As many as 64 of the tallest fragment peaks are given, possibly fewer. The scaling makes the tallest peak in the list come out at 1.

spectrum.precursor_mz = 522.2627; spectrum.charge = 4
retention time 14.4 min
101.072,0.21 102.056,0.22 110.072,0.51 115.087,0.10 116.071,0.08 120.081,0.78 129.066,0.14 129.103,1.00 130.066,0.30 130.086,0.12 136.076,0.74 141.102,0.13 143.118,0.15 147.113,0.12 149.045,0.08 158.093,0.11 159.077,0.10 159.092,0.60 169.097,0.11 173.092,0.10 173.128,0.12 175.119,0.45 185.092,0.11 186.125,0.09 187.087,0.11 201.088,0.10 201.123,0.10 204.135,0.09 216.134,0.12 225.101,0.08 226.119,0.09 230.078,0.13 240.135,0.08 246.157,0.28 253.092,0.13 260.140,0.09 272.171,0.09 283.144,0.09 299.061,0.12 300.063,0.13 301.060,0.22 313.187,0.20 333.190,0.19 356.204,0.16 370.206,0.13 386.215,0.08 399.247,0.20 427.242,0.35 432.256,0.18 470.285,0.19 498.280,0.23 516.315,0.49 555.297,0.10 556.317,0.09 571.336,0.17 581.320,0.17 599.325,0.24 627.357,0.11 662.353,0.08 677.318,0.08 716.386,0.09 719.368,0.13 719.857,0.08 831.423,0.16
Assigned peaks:
- y1, 147.113
- y2, 204.135
- y5, 516.315
- y7, 716.386
- y8, 831.423
- b3, 356.204
- b4, 427.242
- b5, 498.280
- b6, 599.325
- y1-H2O, 129.103
- y1-NH3, 130.086
- y2-H2O, 186.125
- b6-H2O, 581.320
- b13-NH3 2+, 677.318
- a4, 399.247
- a5, 470.285
- a6, 571.336
- internal PSK, 313.187
- imm. Q, 101.072
- imm. E, 102.056
- imm. W, 159.092
Putative peptide: RAQAATWANDGLDAEPSKGK
Conf.: highly likely
Calculated mass: 2085.0239 Da
Error: -1.1 ppm
Matched intensity: 42%
Bond coverage: 9 of 19
Organism: Homo sapiens
Observed mass: 2085.022 Da
Residues the ladder does not order: R1-Q3, W7-L12, A14-E15, P16-K18

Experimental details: The specimen is from Homo sapiens. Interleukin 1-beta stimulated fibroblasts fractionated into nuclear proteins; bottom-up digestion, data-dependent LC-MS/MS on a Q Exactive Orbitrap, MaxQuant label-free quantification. The sample: material: fibroblast cells; treatment: interleukin 1-beta; extract: nuclear protein fraction; method: data-dependent LC-MS/MS, Q Exactive, label-free. Digestion protease: trypsin. MS/MS fragmentation: HCD.